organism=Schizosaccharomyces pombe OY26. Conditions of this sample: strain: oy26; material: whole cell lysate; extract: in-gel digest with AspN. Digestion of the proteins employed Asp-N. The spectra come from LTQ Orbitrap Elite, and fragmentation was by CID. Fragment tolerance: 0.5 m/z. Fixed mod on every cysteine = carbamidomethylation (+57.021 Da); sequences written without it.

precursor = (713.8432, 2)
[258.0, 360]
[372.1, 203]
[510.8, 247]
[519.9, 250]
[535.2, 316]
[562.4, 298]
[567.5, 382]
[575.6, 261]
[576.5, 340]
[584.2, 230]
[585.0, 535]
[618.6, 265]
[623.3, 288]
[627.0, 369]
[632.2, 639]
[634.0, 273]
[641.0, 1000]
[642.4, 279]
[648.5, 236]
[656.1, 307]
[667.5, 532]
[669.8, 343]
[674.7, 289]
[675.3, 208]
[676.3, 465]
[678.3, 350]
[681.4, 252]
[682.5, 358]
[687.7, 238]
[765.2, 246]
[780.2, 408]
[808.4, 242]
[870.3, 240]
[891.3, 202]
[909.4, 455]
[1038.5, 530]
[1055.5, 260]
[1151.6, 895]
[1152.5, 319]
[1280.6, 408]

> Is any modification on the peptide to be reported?
Yes. To report: acetylation on the N-terminus.

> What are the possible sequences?
(ac)-TDIGKHNTEIEQ
How sure: 99%
Competing matches: none in contention

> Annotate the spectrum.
{"372.1": "b3", "576.5": "b10 2+", "585.0": "y10 2+", "641.0": "b11 2+", "642.4": "y11 2+", "676.3": "b6-H2O", "808.4": "b7", "870.3": "y7", "891.3": "b8-H2O", "909.4": "b8", "1038.5": "b9", "1055.5": "y9", "1151.6": "b10", "1152.5": "b10 M+1", "1280.6": "b11"}

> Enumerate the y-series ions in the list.
y7, y9, y10 and y11.